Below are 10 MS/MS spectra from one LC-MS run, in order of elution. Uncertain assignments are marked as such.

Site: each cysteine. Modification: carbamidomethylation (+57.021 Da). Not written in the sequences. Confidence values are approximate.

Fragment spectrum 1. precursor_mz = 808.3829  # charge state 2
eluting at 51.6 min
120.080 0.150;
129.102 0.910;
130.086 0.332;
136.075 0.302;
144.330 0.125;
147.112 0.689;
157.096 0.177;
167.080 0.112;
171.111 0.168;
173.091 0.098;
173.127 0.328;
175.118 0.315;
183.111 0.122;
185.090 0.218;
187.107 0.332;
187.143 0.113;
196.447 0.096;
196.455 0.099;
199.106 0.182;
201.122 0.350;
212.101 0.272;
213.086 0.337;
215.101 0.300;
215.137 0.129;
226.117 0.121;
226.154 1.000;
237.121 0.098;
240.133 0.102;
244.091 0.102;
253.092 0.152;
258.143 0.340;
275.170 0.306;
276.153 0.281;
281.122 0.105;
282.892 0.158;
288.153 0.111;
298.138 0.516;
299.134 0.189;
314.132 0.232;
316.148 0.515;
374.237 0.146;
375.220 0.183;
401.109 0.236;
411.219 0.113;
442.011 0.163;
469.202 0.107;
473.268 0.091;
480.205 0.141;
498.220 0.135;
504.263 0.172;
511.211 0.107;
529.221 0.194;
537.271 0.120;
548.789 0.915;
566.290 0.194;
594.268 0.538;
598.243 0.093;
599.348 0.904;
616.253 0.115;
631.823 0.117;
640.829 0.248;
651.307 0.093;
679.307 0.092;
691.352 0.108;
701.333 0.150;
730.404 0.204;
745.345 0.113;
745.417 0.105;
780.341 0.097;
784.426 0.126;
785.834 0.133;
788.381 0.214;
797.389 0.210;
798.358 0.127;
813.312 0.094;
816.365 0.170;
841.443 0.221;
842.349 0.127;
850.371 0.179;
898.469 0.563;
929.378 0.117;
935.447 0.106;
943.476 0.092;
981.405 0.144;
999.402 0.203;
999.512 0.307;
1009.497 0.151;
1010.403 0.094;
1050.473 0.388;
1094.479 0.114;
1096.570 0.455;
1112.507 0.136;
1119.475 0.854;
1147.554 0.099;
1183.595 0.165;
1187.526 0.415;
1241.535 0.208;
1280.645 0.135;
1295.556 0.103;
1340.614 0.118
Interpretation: DVTIHDCGTIEVEK
Match probability: 90%
Annotated peaks:
129.102,y(1)-H2O
130.086,y(1)-NH3
147.112,y(1)
187.107,a(2)
215.101,b(2)
258.143,y(2)-H2O
276.153,y(2)
288.153,a(3)
298.138,b(3)-H2O
316.148,b(3)
375.220,y(3)
411.219,b(4)-H2O
504.263,y(4)
566.290,b(5)
594.268,y(10)++
701.333,y(12)++
935.447,y(8)
981.405,b(9)-H2O
999.402,b(9)
1050.473,y(9)
1094.479,b(10)-H2O
1112.507,b(10)
1187.526,y(10)
1241.535,b(11)
1340.614,b(12)

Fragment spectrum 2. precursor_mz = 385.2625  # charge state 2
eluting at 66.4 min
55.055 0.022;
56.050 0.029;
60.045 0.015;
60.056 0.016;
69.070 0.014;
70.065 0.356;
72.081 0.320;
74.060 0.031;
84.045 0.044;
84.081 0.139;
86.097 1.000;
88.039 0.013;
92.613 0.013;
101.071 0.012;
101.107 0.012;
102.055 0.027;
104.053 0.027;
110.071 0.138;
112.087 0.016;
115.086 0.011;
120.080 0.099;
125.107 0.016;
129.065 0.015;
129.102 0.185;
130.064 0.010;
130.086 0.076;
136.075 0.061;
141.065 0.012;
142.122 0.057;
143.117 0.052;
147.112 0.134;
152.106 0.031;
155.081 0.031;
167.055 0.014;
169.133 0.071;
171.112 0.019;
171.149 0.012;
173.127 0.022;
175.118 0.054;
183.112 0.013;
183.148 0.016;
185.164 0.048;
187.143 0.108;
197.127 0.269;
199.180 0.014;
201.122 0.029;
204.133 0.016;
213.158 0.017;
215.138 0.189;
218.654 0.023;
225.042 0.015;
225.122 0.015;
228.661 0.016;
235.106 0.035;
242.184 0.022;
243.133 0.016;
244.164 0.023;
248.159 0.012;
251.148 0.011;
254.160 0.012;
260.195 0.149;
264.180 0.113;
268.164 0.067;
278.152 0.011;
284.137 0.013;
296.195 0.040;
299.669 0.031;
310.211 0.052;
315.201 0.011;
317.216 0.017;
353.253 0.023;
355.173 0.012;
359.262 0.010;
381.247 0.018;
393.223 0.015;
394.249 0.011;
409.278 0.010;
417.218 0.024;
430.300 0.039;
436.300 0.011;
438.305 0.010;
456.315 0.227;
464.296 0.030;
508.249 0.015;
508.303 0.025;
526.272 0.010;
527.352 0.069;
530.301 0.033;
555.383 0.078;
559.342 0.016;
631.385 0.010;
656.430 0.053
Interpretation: LTVPVLK
Match probability: 95%
Annotated peaks:
70.065,immonium P
72.081,immonium V
74.060,immonium T
84.081,immonium K-NH3
86.097,immonium L/I
101.107,immonium K
129.102,y(1)-H2O
130.086,y(1)-NH3
147.112,y(1)
173.127,internal-TV-CO
183.112,internal-TV-H2O
185.164,internal-VL-CO
187.143,a(2)
197.127,b(2)-H2O
201.122,internal-TV
213.158,internal-VL
215.138,b(2)
228.661,y(4)++
242.184,y(2)-H2O
260.195,y(2)
296.195,b(3)-H2O
310.211,internal-PVL
359.262,y(3)
409.278,internal-VPVL
438.305,y(4)-H2O
456.315,y(4)
555.383,y(5)
656.430,y(6)

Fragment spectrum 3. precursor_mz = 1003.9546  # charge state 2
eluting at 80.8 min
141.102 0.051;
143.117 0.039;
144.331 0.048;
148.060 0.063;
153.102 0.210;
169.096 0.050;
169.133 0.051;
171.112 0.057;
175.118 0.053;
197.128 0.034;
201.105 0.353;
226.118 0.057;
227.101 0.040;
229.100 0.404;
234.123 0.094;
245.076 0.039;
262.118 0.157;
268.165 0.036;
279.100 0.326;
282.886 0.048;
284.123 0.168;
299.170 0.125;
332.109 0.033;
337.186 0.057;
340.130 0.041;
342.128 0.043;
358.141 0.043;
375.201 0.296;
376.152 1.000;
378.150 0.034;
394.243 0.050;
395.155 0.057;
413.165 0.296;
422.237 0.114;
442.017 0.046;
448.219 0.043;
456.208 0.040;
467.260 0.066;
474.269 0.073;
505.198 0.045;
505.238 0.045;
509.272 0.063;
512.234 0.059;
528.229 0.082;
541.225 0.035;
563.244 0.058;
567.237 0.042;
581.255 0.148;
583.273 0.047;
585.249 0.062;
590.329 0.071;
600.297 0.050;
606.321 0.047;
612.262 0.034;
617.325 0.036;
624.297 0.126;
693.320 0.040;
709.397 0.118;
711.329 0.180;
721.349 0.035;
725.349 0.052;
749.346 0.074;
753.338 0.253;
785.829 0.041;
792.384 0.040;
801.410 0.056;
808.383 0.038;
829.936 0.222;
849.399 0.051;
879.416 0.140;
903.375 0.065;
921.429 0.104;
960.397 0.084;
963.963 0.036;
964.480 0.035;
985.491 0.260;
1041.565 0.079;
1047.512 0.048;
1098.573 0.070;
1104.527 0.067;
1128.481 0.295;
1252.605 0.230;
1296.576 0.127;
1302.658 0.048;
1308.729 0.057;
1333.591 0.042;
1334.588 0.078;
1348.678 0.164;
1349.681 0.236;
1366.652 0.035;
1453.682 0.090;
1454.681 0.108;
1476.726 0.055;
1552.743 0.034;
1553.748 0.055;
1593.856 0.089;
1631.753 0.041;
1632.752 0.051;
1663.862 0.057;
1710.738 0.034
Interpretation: not identified

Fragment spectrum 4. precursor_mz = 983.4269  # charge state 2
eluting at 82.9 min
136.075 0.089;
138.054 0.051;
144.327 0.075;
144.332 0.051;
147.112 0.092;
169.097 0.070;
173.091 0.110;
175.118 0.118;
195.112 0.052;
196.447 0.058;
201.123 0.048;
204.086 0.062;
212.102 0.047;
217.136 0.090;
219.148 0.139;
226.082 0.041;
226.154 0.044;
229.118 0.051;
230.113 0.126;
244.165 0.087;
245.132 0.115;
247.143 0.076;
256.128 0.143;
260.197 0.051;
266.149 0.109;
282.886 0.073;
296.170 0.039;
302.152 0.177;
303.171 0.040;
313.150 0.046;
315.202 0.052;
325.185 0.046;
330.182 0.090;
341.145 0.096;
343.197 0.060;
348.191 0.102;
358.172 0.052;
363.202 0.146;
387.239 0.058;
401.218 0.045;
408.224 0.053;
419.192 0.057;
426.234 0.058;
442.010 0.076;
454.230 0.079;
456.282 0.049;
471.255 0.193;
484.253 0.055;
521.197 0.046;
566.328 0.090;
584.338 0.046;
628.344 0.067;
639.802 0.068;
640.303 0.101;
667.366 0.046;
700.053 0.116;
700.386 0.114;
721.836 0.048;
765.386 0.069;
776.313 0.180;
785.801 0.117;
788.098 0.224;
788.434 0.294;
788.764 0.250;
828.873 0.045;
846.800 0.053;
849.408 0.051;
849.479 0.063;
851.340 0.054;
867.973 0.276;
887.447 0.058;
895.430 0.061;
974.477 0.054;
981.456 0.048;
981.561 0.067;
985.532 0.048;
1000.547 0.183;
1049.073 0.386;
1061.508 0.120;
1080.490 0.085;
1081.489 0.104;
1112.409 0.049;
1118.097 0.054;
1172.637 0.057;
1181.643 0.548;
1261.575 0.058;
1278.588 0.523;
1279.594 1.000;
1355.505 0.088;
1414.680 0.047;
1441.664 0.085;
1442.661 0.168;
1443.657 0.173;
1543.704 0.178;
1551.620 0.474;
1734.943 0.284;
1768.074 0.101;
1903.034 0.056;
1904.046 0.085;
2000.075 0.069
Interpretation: MLGIPVNECTSSDEEER
Match probability: 80%
Alternative assignments: something unlisted, 20%
Annotated peaks:
175.118,y(1)
217.136,a(2)
245.132,b(2)
302.152,b(3)
776.313,y(13)++
851.340,y(7)
1112.409,y(9)
1355.505,y(11)
1551.620,y(13)

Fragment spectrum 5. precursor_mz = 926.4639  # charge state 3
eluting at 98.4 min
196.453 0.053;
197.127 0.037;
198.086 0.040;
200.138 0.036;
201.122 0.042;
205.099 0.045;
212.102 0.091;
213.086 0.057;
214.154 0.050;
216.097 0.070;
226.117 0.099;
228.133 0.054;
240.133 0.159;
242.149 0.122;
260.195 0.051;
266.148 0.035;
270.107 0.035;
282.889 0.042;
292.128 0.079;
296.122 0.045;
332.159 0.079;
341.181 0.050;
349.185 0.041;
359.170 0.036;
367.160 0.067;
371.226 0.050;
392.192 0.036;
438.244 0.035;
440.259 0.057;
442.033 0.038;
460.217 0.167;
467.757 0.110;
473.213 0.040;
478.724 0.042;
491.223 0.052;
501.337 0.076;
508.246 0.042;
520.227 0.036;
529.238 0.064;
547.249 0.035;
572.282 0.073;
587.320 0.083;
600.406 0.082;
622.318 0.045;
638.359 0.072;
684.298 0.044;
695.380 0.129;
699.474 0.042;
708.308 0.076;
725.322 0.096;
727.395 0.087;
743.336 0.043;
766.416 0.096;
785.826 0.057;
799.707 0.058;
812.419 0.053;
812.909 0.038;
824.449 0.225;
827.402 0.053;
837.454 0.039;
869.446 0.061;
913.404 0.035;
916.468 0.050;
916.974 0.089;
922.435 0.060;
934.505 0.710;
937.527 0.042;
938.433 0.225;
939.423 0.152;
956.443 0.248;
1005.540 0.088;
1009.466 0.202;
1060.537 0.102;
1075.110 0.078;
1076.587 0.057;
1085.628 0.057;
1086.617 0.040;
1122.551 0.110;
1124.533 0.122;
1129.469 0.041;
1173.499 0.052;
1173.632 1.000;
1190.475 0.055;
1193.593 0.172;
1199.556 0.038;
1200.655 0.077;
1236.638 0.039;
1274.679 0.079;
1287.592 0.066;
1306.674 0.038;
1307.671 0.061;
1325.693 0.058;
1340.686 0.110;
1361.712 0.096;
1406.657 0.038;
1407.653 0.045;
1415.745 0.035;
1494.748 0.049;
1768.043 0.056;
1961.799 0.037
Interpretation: EPSAPNFNVPAYQSTPAAPAAGPTPAPR as its M+1 isotope
Match probability: 90%
Annotated peaks:
197.127,internal-VP
198.086,internal-QS-H2O
212.102,internal-PN
216.097,internal-QS
226.117,internal-AGP
240.133,internal-PAA
266.148,internal-PAP
292.128,internal-YQ
296.122,b(3)-H2O
332.159,internal-PAY
341.181,internal-TPAA
359.170,internal-PNF
367.160,b(4)-H2O
440.259,y(4)
460.217,internal-PAYQ
467.757,y(10)++
473.213,internal-PNFN
547.249,internal-PAYQS
572.282,internal-PNFNV
587.320,y(13)++
638.359,y(6)
695.380,y(7)
725.322,b(7)-H2O
743.336,b(7)
766.416,y(8)
837.454,y(9)
934.505,y(10)
938.433,b(9)-H2O
939.423,b(9)-NH3
956.443,b(9)
1005.540,y(11)
1076.587,y(12)
1124.533,b(11)
1173.632,y(13)
1274.679,y(14)
1287.592,b(12)
1361.712,y(15)

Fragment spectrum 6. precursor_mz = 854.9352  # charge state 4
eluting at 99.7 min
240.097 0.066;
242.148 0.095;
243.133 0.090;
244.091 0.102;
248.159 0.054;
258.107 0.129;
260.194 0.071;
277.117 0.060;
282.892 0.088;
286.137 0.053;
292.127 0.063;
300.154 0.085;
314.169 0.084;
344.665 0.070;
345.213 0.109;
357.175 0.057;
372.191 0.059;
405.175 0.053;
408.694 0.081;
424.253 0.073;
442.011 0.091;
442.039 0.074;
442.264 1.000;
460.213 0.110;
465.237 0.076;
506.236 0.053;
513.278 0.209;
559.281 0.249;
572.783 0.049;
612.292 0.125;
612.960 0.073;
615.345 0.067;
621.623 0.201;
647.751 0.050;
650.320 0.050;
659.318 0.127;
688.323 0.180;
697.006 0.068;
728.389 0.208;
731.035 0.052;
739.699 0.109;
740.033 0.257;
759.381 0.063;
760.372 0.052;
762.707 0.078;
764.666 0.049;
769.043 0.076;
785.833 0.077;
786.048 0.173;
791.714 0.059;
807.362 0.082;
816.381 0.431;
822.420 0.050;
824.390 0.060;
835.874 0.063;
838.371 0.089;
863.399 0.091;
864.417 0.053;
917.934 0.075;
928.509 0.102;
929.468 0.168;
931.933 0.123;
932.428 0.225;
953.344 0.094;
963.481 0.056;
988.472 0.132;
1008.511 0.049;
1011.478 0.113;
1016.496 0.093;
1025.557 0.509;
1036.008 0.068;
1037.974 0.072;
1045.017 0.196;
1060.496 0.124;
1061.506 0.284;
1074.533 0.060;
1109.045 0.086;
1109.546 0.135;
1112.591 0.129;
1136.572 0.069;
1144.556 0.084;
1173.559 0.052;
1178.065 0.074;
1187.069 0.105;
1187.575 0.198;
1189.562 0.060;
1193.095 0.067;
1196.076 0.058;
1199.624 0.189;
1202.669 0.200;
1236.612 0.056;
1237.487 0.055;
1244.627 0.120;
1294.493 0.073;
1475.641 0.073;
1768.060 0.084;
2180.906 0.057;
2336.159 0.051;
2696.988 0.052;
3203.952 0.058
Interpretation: no peptide assigned

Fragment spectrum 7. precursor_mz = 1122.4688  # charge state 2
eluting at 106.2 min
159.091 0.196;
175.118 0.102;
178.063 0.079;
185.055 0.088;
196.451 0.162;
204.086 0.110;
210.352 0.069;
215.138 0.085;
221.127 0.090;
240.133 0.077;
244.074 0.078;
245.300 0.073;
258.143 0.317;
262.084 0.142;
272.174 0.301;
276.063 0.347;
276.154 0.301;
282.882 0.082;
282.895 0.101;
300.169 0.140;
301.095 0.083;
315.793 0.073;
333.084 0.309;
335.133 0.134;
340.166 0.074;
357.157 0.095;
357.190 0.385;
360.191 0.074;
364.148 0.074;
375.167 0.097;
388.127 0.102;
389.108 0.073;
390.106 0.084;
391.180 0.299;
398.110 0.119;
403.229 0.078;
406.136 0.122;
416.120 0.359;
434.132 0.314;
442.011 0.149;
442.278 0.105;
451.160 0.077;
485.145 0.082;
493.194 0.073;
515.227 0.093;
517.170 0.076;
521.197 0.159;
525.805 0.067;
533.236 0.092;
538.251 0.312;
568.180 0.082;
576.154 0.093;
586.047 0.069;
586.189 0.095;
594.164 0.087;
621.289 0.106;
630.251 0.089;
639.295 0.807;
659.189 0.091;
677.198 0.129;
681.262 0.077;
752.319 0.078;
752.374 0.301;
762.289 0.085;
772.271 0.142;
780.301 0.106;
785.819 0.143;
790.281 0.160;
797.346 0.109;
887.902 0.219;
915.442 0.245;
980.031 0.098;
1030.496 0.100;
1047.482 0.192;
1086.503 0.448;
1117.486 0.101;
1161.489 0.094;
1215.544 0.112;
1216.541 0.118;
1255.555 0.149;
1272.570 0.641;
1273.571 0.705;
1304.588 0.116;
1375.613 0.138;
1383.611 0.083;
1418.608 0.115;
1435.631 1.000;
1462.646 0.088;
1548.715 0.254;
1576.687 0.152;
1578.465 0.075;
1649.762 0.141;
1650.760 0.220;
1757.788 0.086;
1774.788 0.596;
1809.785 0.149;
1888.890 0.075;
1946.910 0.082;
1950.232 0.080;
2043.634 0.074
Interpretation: unknown

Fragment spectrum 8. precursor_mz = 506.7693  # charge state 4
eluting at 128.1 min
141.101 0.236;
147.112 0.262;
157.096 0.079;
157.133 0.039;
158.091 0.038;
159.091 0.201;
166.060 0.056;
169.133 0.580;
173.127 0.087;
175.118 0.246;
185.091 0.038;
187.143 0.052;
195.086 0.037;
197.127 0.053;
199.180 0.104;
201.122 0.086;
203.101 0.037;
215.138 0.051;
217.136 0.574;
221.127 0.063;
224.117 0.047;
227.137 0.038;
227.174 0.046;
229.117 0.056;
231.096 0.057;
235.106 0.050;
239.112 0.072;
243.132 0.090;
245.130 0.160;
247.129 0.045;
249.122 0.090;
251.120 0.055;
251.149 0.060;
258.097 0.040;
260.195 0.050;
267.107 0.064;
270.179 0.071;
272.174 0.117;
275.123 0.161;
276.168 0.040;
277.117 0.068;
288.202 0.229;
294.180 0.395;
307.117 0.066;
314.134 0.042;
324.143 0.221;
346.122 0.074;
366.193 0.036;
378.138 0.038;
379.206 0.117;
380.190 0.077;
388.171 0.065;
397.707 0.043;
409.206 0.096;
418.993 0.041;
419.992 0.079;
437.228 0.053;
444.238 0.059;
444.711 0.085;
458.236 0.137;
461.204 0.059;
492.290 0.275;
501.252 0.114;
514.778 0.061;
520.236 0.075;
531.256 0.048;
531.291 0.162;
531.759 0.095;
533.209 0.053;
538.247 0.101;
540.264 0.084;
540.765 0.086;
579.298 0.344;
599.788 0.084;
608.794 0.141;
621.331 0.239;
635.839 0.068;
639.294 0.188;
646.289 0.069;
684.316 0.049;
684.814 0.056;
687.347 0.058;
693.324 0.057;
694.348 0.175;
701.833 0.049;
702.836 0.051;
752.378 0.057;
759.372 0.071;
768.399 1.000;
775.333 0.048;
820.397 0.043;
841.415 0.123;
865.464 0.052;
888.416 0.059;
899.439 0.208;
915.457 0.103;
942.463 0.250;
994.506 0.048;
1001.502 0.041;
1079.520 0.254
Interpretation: no confident match

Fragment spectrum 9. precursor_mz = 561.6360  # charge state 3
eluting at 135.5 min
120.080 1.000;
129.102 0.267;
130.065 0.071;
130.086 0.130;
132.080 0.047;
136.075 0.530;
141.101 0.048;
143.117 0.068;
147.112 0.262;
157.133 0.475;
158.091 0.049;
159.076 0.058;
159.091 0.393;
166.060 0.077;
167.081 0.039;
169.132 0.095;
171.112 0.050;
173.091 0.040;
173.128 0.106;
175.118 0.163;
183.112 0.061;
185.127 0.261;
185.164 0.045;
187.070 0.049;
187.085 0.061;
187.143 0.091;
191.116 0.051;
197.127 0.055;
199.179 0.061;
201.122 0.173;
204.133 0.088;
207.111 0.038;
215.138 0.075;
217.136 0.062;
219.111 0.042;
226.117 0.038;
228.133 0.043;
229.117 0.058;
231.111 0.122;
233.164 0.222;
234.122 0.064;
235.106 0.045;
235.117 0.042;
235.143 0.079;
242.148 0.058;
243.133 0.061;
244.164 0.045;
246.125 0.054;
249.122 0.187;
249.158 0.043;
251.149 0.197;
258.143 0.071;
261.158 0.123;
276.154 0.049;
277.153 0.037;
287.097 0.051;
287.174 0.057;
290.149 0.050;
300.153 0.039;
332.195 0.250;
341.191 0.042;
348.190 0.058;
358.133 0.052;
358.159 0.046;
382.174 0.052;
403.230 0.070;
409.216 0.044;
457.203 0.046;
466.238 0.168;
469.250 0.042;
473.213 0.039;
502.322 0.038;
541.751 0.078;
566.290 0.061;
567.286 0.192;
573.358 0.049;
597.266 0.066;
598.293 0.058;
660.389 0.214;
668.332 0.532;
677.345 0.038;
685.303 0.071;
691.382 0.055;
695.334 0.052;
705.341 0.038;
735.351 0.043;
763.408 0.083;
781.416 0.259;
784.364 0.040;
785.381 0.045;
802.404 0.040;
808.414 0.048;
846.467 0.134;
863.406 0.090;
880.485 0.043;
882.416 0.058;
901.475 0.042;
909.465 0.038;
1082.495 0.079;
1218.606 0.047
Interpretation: none found

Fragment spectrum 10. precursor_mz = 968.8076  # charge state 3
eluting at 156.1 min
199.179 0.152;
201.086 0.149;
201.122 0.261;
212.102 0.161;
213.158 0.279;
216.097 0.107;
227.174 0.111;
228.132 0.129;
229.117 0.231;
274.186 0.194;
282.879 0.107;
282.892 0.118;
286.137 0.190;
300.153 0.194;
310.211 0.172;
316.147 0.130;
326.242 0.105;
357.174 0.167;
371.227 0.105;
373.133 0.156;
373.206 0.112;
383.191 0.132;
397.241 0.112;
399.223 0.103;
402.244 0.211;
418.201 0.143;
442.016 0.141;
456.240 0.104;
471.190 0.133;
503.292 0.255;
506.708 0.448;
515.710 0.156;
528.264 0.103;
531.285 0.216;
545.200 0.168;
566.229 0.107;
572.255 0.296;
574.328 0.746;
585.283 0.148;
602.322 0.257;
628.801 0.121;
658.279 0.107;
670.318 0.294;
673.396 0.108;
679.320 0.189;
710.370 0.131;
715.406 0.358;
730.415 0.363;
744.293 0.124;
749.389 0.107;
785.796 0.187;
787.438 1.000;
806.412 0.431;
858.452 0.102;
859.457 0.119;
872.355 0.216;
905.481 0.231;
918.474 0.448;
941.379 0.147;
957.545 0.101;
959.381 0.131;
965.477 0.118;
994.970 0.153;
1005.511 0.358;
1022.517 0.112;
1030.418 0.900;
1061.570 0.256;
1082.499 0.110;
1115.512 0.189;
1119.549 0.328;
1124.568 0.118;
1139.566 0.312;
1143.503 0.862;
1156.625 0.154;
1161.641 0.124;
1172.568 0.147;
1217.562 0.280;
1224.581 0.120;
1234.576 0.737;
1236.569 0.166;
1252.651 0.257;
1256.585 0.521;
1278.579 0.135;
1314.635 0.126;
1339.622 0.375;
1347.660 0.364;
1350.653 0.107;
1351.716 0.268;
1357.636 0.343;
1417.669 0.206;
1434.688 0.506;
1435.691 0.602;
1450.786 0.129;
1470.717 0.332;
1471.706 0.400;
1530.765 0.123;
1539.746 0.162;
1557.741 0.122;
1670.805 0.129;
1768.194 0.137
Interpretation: none found

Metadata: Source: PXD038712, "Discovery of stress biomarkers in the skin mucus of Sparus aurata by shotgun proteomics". Sampled organism(s): Sparus aurata. Conditions of this sample: material: skin mucus; treatment: hypoxia. enzyme=trypsin. Note that the instrument was Q Exactive.